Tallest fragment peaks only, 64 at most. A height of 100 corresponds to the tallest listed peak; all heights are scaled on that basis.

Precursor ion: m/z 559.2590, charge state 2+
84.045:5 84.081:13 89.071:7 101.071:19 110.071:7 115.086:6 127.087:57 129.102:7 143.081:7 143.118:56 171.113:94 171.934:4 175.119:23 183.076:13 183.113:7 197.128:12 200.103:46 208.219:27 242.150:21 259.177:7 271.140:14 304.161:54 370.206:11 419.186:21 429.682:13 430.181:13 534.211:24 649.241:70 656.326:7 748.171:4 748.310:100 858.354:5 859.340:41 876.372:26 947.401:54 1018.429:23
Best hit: VAAQVDDDER
How sure: 99%
Mods: none | Chemical formula: C44H72N14O20 | Calculated mass: 1116.5047 Da | Mass error: -1.1 ppm | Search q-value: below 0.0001 | Organism: Amycolatopsis mediterranei | Observed mass: 1116.503 Da
Fragment annotation: y6 at 748.31 | b2 at 171.11 | y5 at 649.24 | a2 at 143.12 | y2 at 304.16 | y8 at 947.40 | internal AQ at 200.10 | y7-NH3 at 859.34 | y7 at 876.37 | y4 at 534.21 | y1 at 175.12 | y9 at 1018.43 | y3 at 419.19 | b3 at 242.15 | immonium Q at 101.07 | internal AAQ at 271.14 | y7-NH3++ at 430.18 | y7-H2O++ at 429.68 | b4 at 370.21 | internal AA at 143.08 | internal AA-CO at 115.09 | y7-H2O at 858.35 | immonium E-H2O at 84.05

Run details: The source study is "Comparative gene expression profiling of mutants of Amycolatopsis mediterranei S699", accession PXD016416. Species of origin: Amycolatopsis mediterranei S699. Sample conditions: material: cells. The peptides come from proteins digested with trypsin. Recorded on Q Exactive.